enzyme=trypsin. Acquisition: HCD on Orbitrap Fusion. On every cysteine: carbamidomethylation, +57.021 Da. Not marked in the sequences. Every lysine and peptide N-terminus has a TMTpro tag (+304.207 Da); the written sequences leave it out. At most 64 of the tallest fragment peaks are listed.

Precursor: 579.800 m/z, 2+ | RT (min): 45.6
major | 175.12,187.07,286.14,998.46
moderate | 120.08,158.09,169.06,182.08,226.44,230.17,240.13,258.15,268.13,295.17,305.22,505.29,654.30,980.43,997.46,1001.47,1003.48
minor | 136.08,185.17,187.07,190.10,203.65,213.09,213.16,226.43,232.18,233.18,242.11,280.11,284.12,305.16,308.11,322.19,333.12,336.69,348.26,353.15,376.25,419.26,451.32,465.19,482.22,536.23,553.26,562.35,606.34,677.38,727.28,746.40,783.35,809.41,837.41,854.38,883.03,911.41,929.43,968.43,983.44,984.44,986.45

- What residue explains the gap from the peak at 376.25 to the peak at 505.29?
  Gap 129.04: glutamate (E), residue mass 129.04.

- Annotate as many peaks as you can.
  F immonium (120.08), y1-NH3 (158.09), y1 (175.12), y2-NH3 (305.16), intact tag (305.22), y2 (322.19), int. TAC (333.12), a1 (348.26), b1 (376.25), y3-NH3 (465.19), y3 (482.22), b2 (505.29), y4-NH3 (536.23), y4 (553.26), b3 (606.34), y5 (654.30), b4 (677.38), y6 (783.35), a5 (809.41), b5 (837.41)

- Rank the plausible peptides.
  AETACFR
Estimated confidence: 99%

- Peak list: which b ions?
  b1, b2, b3, b4 and b5.

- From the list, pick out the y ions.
  y1, y2, y3, y4, y5 and y6.

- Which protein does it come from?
  Serine/threonine-protein kinase MRCK alpha (Cdc42bpa, O54874), residues 117 to 123; number of other genes with the same peptide: 2.